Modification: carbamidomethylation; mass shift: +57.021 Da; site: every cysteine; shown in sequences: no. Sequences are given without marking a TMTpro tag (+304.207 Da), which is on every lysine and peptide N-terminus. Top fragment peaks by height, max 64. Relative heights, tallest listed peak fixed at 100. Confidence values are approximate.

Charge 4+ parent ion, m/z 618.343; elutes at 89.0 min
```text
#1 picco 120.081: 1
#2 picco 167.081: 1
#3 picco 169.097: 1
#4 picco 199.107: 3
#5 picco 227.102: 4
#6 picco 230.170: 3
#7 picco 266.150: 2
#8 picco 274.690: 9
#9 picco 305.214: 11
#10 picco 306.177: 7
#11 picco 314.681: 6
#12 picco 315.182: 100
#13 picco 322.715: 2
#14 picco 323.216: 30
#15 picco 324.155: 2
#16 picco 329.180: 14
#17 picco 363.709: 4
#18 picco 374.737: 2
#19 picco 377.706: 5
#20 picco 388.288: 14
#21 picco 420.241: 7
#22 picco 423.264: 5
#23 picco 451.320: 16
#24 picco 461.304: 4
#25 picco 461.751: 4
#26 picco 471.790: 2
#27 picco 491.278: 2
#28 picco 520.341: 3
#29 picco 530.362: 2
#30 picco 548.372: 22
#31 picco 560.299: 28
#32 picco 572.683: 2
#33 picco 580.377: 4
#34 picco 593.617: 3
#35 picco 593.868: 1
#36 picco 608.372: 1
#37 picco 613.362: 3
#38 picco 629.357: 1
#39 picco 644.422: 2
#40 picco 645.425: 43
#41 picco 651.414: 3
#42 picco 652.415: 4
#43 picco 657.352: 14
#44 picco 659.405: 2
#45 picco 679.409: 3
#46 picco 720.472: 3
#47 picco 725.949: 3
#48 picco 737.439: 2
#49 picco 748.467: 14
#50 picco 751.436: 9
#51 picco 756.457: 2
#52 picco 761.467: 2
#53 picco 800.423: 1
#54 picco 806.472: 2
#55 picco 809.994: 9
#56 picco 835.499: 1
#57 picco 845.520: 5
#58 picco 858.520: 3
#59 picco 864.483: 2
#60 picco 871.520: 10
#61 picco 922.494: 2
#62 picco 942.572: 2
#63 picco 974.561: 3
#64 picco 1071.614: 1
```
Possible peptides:
1) DAS[+79.9663]PPPAFKPEPPK	99%
Mods: phosphorylation on S3 | Formula: C93[13C]21H180N19[15N]6O32P | Monoisotopic mass: 2469.3490 Da | Bonds covered: 11 of 13 | Protein match: Tight junction protein 2 (Tjp2, Q9Z0U1) | Neutral mass: 2469.343 Da
Identified fragments:
```text
#1 picco 120.081: 1 "Imm-F"
#2 picco 167.081: 1 "?"
#3 picco 169.097: 1 "internal-PA"
#4 picco 199.107: 3 "internal-PE-CO"
#5 picco 227.102: 4 "internal-PE"
#6 picco 230.170: 3 "?"
#7 picco 266.150: 2 "internal-PPA"
#8 picco 274.690: 9 "y2^2+"
#9 picco 305.214: 11 "whole tag"
#10 picco 306.177: 7 "?"
#11 picco 314.681: 6 "?"
#12 picco 315.182: 100 "?"
#13 picco 322.715: 2 "?"
#14 picco 323.216: 30 "y3^2+"
#15 picco 324.155: 2 "internal-PEP"
#16 picco 329.180: 14 "?"
#17 picco 363.709: 4 "?"
#18 picco 374.737: 2 "?"
#19 picco 377.706: 5 "?"
#20 picco 388.288: 14 "?"
#21 picco 420.241: 7 "b1"
#22 picco 423.264: 5 "?"
#23 picco 451.320: 16 "y1"
#24 picco 461.304: 4 "?"
#25 picco 461.751: 4 "?"
#26 picco 471.790: 2 "?"
#27 picco 491.278: 2 "b2"
#28 picco 520.341: 3 "?"
#29 picco 530.362: 2 "y2-H2O"
#30 picco 548.372: 22 "y2"
#31 picco 560.299: 28 "b3-H3PO4"
#32 picco 572.683: 2 "y10^3+"
#33 picco 580.377: 4 "internal-FK"
#34 picco 593.617: 3 "?"
#35 picco 593.868: 1 "?"
#36 picco 608.372: 1 "?"
#37 picco 613.362: 3 "?"
#38 picco 629.357: 1 "?"
#39 picco 644.422: 2 "?"
#40 picco 645.425: 43 "y3"
#41 picco 651.414: 3 "internal-AFK"
#42 picco 652.415: 4 "y6^2+"
#43 picco 657.352: 14 "b4-H3PO4"
#44 picco 659.405: 2 "internal-KPE"
#45 picco 679.409: 3 "?"
#46 picco 720.472: 3 "?"
#47 picco 725.949: 3 "y7^2+"
#48 picco 737.439: 2 "?"
#49 picco 748.467: 14 "internal-PAFK"
#50 picco 751.436: 9 "b9-H3PO4^2+"
#51 picco 756.457: 2 "y4-H2O"
#52 picco 761.467: 2 "y8^2+"
#53 picco 800.423: 1 "b9^2+"
#54 picco 806.472: 2 "internal-FKPE"
#55 picco 809.994: 9 "y9^2+"
#56 picco 835.499: 1 "?"
#57 picco 845.520: 5 "internal-PPAFK"
#58 picco 858.520: 3 "y10^2+"
#59 picco 864.483: 2 "b11-H3PO4^2+"
#60 picco 871.520: 10 "y5"
#61 picco 922.494: 2 "b7-H3PO4"
#62 picco 942.572: 2 "internal-PPPAFK"
#63 picco 974.561: 3 "internal-PAFKPE"
#64 picco 1071.614: 1 "?"
```

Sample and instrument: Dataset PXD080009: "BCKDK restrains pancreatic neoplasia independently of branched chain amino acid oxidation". Origin (species): Mus musculus. Mouse pancreas tissue from a KRAS G12D PanIN model was analysed to study the role of BCKDK and BCKDH complex loss in pancreatic neoplasia. Phosphopeptides were enriched and quantified with TMT 16-plex labelling. Conditions of this sample: material: pancreas tissue; extract: phosphopeptide enrichment (Fe-NTA). Protease for the digest: trypsin. Instrument: Orbitrap Fusion Lumos (fragmentation by HCD).